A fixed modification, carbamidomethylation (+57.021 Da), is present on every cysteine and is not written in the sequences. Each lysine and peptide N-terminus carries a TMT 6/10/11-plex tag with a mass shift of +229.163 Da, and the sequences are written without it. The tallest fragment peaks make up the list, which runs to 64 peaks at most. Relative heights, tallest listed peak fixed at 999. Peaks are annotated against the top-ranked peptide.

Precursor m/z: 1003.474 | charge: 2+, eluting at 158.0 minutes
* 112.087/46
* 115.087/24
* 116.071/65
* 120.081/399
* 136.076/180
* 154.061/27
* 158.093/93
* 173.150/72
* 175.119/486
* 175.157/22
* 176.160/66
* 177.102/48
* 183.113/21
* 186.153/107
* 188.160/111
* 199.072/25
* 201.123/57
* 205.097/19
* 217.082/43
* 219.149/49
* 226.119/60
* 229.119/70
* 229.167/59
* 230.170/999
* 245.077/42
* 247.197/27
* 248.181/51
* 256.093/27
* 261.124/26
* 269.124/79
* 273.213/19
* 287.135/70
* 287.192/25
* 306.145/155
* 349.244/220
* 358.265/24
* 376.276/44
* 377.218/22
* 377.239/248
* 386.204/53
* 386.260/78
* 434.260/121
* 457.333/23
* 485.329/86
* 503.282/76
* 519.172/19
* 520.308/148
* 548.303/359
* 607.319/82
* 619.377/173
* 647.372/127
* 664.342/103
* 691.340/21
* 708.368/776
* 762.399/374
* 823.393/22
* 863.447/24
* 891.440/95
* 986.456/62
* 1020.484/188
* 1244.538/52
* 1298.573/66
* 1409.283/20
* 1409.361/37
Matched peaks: 175.119: y1 | 607.319: y5 | 708.368: y6 | 823.393: y7 | 986.456: y8 | 1244.538: y10 | 377.239: b1 | 434.260: b2 | 548.303: b3 | 647.372: b4 | 762.399: b5 | 891.440: b6 | 1020.484: b7 | 1298.573: b9 | 158.093: y1-NH3 | 287.135: y2-NH3 | 386.204: y3-NH3 | 691.340: y6-NH3 | 349.244: a1 | 520.308: a3 | 619.377: a4 | 863.447: a6 | 177.102: internal-GF-CO | 199.072: internal-DT-H2O | 201.123: internal-VE-CO | 205.097: internal-GF | 217.082: internal-DT | 229.119: internal-VE | 245.077: internal-DE | 306.145: internal-TGF | 112.087: Imm-R-NH3 | 120.081: Imm-F | 136.076: Imm-Y | 230.170: cleaved tag
ID: FGNVDEEYDTGFVER
ID confidence: confident, 99%
Monoisotopic mass: 2004.9268 Da
Matched intensity: 80%
Bond coverage: 11 of 14
Observed mass: 2004.933 Da
Residues the ladder does not order: G11-E14

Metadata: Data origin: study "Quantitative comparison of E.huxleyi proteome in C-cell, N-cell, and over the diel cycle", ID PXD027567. Organism(s): Emiliania huxleyi. The digesting enzyme was trypsin. The measurements used Q Exactive HF as the mass spectrometer and HCD for fragmentation.